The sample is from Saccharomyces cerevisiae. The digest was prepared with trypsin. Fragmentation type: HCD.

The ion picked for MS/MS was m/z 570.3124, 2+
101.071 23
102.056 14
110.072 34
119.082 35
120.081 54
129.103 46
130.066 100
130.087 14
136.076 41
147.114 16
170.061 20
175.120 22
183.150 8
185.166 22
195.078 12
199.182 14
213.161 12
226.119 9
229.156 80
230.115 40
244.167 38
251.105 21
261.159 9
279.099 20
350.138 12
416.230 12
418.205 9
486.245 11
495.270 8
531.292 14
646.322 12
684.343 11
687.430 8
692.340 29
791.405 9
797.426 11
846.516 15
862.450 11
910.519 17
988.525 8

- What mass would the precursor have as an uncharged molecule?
  The value is 1138.610 Da, the product of (m/z − 1.00728) and 2.

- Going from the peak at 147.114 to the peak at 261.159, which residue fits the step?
  A gap of 114.045 fits asparagine (N), residue mass 114.043.

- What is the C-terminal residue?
  Lysine, symbol K.

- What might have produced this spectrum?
    TQLLYM[+15.9949]LNK 99%

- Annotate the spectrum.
  129.103,y1-H2O
136.076,imm(Y)
230.115,b2
101.071,imm(Q)
910.519,y7
147.114,y1
846.516,y7-CH4SO
130.087,y1-NH3
684.343,y5
797.426,y6
862.450,b7-NH3
261.159,y2

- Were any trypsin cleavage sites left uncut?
  Count: 0.